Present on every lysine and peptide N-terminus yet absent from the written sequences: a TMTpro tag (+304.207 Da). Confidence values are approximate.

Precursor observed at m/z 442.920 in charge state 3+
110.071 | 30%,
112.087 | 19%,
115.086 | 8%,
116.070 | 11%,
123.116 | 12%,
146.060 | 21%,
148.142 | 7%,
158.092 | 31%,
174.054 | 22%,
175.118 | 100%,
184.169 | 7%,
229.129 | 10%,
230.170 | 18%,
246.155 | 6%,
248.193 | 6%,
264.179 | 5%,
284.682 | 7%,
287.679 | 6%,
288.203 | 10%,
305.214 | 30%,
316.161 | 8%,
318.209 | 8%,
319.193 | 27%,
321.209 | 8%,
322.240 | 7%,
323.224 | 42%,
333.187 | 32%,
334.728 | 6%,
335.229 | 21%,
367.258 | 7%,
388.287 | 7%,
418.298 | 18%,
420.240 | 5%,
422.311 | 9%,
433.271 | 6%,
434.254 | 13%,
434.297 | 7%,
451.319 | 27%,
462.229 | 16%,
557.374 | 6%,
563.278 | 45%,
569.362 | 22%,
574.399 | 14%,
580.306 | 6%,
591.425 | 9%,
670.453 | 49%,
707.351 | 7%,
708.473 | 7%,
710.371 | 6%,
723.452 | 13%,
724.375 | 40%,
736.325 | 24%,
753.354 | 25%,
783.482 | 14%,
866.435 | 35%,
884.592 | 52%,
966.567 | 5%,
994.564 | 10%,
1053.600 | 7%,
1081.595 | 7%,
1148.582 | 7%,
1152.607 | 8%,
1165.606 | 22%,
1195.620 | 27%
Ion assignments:
112.087	Imm-R-NH3
158.092	y1-NH3+
175.118	y1+
229.129	y2-NH3+
246.155	y2+
305.214	tag ion
316.161	y3-NH3+
333.187	y3+
462.229	y4+
557.374	b2-NH3+
563.278	y5+
574.399	b2+
736.325	y6-NH3+
753.354	y6+
866.435	y7+
966.567	a5+
994.564	b5+
1053.600	a6+
1081.595	b6+
Potential peptides:
- RLW[Trp->Kynurenin]TESAR - highly likely
Mods: oxidation to kynurenine on W3
Monoisotopic mass: 1325.7376 Da
Cleavages seen: 7 of 7
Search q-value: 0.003
Precursor neutral mass: 1325.738 Da

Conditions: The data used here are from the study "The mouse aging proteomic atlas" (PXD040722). The origin of the sample is Mus musculus. Recorded for this sample: strain: C57BL/6J; genotype: wild type; mixed in run: ages 6, 15, 24 and 30 months. The proteins were cleaved with trypsin. Note that the instrument was Orbitrap Fusion Lumos.